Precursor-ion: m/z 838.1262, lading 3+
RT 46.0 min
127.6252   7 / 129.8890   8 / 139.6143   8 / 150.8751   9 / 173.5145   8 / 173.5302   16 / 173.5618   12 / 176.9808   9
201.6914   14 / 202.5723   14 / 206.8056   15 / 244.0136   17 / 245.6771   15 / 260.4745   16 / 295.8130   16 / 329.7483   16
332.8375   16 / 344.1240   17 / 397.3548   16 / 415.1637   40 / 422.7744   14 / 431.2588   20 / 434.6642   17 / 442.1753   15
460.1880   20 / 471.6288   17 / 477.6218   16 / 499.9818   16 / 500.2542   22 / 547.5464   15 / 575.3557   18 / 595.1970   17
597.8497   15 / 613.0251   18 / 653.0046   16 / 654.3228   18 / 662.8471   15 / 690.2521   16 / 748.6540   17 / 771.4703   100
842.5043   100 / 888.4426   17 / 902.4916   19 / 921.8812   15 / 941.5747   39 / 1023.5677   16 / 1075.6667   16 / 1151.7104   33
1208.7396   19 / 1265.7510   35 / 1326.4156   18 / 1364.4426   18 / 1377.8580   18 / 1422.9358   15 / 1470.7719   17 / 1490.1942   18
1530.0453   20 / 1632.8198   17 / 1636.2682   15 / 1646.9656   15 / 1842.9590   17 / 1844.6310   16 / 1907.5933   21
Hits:
- QM[+15.9949]VGIFPLPTM[+15.9949]GGPLVAPVSSLLR [strong]
PTMs: oxidation on M2 and oxidation on M11
Elemental formula: C114H190N28O31S2
Calculated mass: 2511.3593 Da
Matched intensity: 34%
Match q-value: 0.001
Observed mass: 2511.357 Da
Annotation: 771.4703 y(7) | 842.5043 y(8) | 415.1637 b(4)-NH3 | 941.5747 y(9) | 1265.7510 y(13) | 1151.7104 y(11) | 460.1880 PTM[+15.9949]GG internal | 902.4916 b(8) | 1208.7396 y(12) | 575.3557 y(5)

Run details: The protein sample was treated with trypsin for digestion. Instrument used: Orbitrap Fusion.